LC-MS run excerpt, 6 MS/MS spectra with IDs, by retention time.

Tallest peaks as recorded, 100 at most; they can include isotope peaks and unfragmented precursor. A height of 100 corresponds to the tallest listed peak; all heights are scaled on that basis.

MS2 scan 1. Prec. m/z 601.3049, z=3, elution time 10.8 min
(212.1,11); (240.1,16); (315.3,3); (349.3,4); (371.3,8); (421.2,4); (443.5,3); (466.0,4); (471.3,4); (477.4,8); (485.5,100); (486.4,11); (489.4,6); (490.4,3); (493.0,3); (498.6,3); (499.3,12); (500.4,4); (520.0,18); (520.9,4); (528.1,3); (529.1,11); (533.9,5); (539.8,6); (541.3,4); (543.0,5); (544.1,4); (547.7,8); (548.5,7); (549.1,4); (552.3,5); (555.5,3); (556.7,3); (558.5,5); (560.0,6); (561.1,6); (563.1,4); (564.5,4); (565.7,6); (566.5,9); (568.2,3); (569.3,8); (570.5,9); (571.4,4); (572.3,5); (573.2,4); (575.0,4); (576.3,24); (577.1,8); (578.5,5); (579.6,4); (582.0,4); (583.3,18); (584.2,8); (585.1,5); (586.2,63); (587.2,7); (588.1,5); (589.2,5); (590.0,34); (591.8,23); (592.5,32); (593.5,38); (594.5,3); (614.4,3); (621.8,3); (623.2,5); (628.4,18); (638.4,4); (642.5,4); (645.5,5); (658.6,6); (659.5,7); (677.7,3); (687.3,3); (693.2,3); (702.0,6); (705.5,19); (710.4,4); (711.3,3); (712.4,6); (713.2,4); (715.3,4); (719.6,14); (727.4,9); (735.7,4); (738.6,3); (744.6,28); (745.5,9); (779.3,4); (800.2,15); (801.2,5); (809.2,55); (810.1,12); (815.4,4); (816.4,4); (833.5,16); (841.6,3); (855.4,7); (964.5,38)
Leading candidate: GQEGDATSKSPVGEKSPK, 0.98
Calculated mass: 1800.8854 Da; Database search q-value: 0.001; Taxon: Mus musculus
Assigned peaks:
m/z 841.6: y8
m/z 529.1: y10++
m/z 809.2: y16++
m/z 628.4: y6-NH3
m/z 800.2: y16-H2O++
m/z 570.5: b12-H2O++ or y5-H2O
m/z 727.4: y7-NH3 or b15-H2O++
m/z 744.6: y15++ or y7

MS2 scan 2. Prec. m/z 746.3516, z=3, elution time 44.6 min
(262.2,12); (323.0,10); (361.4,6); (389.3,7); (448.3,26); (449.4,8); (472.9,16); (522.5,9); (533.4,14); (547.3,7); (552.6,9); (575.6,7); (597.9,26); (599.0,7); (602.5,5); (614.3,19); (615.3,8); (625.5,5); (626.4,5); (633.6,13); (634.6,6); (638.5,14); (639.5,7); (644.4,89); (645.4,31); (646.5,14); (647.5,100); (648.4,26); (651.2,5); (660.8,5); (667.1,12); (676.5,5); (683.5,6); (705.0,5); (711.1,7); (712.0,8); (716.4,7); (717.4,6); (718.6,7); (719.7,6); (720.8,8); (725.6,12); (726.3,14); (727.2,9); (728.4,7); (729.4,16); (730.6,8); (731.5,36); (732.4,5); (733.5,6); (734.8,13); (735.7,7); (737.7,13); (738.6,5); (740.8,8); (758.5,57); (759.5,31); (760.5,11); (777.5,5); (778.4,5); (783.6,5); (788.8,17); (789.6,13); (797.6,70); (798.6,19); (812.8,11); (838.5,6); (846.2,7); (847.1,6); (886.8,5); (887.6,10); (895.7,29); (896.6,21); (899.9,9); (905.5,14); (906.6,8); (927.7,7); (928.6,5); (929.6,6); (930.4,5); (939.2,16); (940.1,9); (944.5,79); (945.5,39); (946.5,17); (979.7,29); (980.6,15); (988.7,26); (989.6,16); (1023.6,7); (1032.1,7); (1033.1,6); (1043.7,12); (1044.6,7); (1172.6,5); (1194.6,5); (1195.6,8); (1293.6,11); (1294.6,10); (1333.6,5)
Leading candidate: REEAGAYQC[+57.0215]EVWNPVSVSR, 0.99
Calculated mass: 2236.0331 Da; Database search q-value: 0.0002; Taxon: Mus musculus
Assigned peaks:
m/z 262.2: y2
m/z 361.4: y3
m/z 448.3: y4
m/z 547.3: y5
m/z 644.4: y6
m/z 323.0: y6++
m/z 758.5: y7
m/z 944.5: y8
m/z 472.9: y8++
m/z 1043.7: y9
m/z 522.5: y9++
m/z 1172.6: y10
m/z 667.1: y11++
m/z 812.8: y13++
m/z 614.3: b6
m/z 777.5: b7
m/z 389.3: b7++
m/z 905.5: b8
m/z 533.4: b9++
m/z 1194.6: b10
m/z 597.9: b10++
m/z 1293.6: b11
m/z 647.5: b11++
m/z 797.6: b13++
m/z 895.7: b15++
m/z 939.2: b16++
m/z 988.7: b17++
m/z 626.4: y6-H2O
m/z 638.5: b11-H2O++
m/z 979.7: b17-H2O++
m/z 449.4: y4 M+1
m/z 615.3: b6 M+1
m/z 645.4: y6 M+1
m/z 759.5: y7 M+1
m/z 906.6: b8 M+1
m/z 945.5: y8 M+1
m/z 1044.6: y9 M+1
m/z 1294.6: b11 M+1

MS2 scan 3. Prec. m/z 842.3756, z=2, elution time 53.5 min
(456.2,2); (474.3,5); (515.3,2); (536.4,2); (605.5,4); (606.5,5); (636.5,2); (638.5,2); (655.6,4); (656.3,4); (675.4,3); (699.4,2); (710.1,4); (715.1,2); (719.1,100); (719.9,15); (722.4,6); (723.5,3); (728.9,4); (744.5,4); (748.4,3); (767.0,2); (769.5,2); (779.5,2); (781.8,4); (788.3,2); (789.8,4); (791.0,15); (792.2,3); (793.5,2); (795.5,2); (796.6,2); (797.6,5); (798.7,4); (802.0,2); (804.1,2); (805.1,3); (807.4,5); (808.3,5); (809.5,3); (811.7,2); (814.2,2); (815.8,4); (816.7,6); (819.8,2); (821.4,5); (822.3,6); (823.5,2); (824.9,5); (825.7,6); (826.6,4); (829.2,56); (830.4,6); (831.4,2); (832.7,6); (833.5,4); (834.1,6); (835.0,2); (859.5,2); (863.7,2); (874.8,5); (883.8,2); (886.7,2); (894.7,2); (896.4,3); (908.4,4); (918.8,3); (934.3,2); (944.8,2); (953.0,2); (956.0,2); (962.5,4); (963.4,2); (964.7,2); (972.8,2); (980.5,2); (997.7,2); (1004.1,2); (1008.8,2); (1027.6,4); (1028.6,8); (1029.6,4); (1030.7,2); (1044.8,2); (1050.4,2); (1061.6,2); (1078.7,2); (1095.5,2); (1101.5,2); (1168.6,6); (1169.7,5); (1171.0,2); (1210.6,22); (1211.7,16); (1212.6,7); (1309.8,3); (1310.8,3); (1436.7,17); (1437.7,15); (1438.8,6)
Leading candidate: SC[+57.0215]PEPEYVWAFNGK, 0.90
Calculated mass: 1682.7399 Da; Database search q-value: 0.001; Taxon: Mus musculus
Assigned peaks:
m/z 722.4: y6
m/z 821.4: y7
m/z 1210.6: y10
m/z 1436.7: y12
m/z 719.1: y12++
m/z 474.3: b4
m/z 962.5: b8
m/z 723.5: y6 M+1
m/z 963.4: b8 M+1
m/z 1211.7: y10 M+1
m/z 1437.7: y12 M+1

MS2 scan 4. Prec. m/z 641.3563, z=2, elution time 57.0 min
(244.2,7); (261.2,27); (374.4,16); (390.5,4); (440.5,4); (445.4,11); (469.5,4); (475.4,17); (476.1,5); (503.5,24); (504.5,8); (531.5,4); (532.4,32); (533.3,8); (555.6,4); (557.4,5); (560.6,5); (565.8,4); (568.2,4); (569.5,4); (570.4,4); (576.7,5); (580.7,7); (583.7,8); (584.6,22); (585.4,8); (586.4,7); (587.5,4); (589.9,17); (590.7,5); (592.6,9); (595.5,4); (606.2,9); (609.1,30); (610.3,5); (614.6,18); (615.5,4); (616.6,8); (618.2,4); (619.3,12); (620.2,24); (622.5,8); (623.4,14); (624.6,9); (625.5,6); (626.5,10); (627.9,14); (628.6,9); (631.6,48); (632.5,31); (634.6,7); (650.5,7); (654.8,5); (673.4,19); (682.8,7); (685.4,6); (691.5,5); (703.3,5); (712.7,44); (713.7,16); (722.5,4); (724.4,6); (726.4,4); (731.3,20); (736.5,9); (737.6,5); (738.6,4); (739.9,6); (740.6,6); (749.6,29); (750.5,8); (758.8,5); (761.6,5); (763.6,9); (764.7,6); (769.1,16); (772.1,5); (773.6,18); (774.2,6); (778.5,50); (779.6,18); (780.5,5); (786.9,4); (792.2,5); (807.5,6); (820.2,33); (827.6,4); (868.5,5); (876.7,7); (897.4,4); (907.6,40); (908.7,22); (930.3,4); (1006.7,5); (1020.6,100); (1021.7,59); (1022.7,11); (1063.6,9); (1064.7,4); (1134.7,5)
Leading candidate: LM[+15.9949]LEFVSNIAK as its M+1 isotope, 0.90; or MKNTGVYLISR, 0.05
More than one sequence is compatible with the scan.
Calculated mass: 1279.6846 Da
Assigned peaks, assuming the first:
m/z 445.4: y4
m/z 532.4: y5
m/z 631.6: y6
m/z 778.5: y7
m/z 907.6: y8
m/z 1020.6: y9
m/z 584.6: y10++
m/z 261.2: b2
m/z 374.4: b3
m/z 650.5: b5
m/z 749.6: b6
m/z 1063.6: b9
m/z 1134.7: b10
m/z 761.6: y7-NH3
m/z 475.4: a4
m/z 622.5: a5
m/z 533.3: y5 M+1
m/z 750.5: b6 M+1
m/z 779.6: y7 M+1
m/z 908.7: y8 M+1
m/z 1021.7: y9 M+1
m/z 1064.7: b9 M+1

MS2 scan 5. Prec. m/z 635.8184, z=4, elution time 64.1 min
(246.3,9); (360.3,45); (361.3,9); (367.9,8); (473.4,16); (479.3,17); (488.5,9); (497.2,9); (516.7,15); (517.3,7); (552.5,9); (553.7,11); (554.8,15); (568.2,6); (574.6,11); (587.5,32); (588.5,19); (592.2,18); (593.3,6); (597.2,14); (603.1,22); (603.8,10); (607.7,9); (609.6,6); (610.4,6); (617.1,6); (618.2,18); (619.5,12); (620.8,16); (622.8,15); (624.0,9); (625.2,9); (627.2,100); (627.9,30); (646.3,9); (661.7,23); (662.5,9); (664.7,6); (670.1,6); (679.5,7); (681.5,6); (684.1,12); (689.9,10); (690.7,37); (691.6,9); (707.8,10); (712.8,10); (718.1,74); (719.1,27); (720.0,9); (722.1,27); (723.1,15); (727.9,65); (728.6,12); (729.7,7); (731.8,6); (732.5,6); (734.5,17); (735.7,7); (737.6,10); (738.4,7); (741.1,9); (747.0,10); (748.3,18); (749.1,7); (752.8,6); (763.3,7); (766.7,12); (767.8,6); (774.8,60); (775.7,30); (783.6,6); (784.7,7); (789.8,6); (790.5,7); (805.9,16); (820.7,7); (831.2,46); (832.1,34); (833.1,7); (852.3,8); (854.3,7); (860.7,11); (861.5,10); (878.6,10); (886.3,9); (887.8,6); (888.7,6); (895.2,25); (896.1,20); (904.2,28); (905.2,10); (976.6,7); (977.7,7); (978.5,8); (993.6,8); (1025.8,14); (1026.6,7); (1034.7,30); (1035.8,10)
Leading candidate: TGNKDC[+57.0215]KADIAFLIDGSFNIGQR, 0.99
Calculated mass: 2539.2489 Da; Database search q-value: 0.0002; Taxon: Mus musculus
Assigned peaks:
m/z 360.3: y3
m/z 473.4: y4
m/z 587.5: y5
m/z 734.5: y6
m/z 878.6: y8
m/z 993.6: y9
m/z 684.1: y12++
m/z 552.5: b10++
m/z 661.7: b12++
m/z 718.1: b13++
m/z 774.8: b14++
m/z 904.2: b17++
m/z 977.7: b18++
m/z 1034.7: b19++
m/z 727.9: b20+++
m/z 976.6: y9-NH3
m/z 361.3: y3 M+1

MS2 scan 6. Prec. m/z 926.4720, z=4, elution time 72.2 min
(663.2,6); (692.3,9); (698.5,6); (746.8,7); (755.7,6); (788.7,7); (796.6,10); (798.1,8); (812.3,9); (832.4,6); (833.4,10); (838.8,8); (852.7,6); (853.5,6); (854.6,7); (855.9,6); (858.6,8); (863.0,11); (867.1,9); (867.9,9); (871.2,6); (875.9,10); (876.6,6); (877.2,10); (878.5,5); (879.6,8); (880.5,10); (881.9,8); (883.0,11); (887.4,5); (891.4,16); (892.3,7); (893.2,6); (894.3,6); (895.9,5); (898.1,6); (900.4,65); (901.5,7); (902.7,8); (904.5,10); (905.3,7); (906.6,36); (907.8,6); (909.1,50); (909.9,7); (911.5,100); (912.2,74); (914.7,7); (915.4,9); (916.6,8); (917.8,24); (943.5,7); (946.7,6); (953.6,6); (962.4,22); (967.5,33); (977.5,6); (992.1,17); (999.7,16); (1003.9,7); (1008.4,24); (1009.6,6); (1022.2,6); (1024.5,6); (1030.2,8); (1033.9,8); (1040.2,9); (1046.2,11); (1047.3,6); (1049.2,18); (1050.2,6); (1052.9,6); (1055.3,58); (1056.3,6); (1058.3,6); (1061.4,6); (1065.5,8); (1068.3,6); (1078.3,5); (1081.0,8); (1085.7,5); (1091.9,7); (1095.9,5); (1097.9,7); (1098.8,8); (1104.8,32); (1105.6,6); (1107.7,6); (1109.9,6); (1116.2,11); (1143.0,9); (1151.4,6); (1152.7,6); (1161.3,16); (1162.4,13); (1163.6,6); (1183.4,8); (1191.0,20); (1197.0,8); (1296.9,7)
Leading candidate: AMELKPLNVSNNALVWTASDYADGEAKVEQLAVR, 0.90
Calculated mass: 3701.8723 Da; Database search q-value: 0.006; Taxon: Mus musculus
Assigned peaks:
m/z 875.9: y16++
m/z 911.5: y17++
m/z 962.4: y18++
m/z 1055.3: y19++
m/z 1104.8: y20++
m/z 1161.3: y21++
m/z 880.5: b8-NH3
m/z 798.1: b15++ or y22+++

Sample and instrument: Species: Mus musculus. Cochlear proteomes of adult mice with normal hearing and with noise-induced hearing loss (after 130 dB SPL white noise) were compared, with neonatal mice as a third group. The aim was to find proteins and pathways linked to hearing loss and regeneration. Cochleae lysed in 8 M urea, reduced with DTT, alkylated with iodoacetamide, trypsin digested, C18 desalted; nano-LC-MS/MS on an LTQ Orbitrap Velos, data-dependent acquisition, label-free quantification. Proteins were subjected to digestion with trypsin. Spectra were recorded on LTQ Orbitrap Velos using CID fragmentation. Low-resolution MS/MS; allow 0.5 m/z on fragment masses.